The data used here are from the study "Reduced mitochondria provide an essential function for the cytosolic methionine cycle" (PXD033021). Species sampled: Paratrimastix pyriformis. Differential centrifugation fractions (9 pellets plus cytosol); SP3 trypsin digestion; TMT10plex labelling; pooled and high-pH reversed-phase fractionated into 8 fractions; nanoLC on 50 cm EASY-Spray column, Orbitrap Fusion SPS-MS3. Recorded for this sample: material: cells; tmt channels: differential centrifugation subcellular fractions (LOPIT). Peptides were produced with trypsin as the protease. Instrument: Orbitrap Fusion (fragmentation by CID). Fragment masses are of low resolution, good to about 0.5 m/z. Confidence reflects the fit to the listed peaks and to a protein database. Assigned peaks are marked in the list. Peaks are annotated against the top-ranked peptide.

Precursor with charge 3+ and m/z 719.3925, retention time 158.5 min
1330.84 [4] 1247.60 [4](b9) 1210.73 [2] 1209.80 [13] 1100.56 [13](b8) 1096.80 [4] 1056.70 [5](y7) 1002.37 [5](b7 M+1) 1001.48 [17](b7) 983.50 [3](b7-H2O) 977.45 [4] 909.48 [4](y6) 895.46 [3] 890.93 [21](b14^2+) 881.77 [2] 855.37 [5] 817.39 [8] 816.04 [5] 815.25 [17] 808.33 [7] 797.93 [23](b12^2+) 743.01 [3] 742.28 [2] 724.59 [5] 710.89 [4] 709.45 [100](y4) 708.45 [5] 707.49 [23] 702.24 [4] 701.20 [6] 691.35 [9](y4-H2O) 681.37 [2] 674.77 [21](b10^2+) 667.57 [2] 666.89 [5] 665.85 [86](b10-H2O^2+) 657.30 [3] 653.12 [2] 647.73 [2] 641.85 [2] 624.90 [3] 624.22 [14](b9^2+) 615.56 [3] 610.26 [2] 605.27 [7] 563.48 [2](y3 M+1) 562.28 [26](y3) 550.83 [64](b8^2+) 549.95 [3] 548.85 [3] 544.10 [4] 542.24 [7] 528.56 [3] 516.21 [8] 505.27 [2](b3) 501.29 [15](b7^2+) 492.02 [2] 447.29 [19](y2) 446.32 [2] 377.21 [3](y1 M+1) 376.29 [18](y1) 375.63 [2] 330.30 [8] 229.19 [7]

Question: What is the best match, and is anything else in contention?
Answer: (tmt)-MSGPNVWVFTVFDAK(tmt)
Chance of being right: 0.99
Runners-up: nothing close

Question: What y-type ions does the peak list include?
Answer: y1, y2, y3, y4, y6 and y7.